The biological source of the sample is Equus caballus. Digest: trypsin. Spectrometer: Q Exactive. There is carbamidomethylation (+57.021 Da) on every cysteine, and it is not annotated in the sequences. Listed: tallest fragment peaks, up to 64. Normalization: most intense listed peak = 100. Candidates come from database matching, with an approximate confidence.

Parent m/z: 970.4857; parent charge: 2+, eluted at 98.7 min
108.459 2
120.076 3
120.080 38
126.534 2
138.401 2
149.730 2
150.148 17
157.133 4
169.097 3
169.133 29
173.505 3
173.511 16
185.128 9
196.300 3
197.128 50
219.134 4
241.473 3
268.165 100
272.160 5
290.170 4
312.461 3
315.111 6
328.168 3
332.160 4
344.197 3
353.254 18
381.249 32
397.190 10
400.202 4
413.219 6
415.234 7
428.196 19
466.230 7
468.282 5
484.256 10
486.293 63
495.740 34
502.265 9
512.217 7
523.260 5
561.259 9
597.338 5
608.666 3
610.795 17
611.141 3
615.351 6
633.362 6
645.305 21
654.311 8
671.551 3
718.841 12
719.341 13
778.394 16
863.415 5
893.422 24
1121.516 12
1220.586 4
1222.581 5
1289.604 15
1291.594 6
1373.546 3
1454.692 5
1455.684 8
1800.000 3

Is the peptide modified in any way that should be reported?
Modifications to report: none.

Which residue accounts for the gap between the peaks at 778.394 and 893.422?
The observed gap, 115.028, agrees with the residue mass of aspartate (D), 115.027.

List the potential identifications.
LPGCPPGVDPMVSFPVALS
Assignment confidence: 0.99

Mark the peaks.
ion	m/z
y2+	219.134
y3+	290.170
y5+	486.293
y6+	633.362
b3+	268.165
b4+	428.196
b8+	778.394
b9+	893.422
b11+	1121.516
b12+	1220.586
b14+	1454.692
y3-H2O+	272.160
y5-H2O+	468.282
y6-H2O+	615.351
b13-H2O+	1289.604
a4+	400.202
int. AL-CO	157.133
int. PV-CO	169.133
int. AL	185.128
int. PV	197.128
int. PGC	315.111
int. PMV	328.168
int. SFP	332.160
int. FPV	344.197
int. PVAL	381.249
int. FPVA	415.234
int. PPGVD	466.230
Imm-F	120.080
b14+ iso1	1455.684

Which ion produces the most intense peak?
The peak at m/z 268.165 is b3+: the first 3 residues (LPG), charge 1+.

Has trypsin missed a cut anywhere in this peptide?
No.

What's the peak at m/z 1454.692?
The peak at m/z 1454.692 is the ion b14+, which here means the first 14 residues (LPGCPPGVDPMVSF), charge 1+.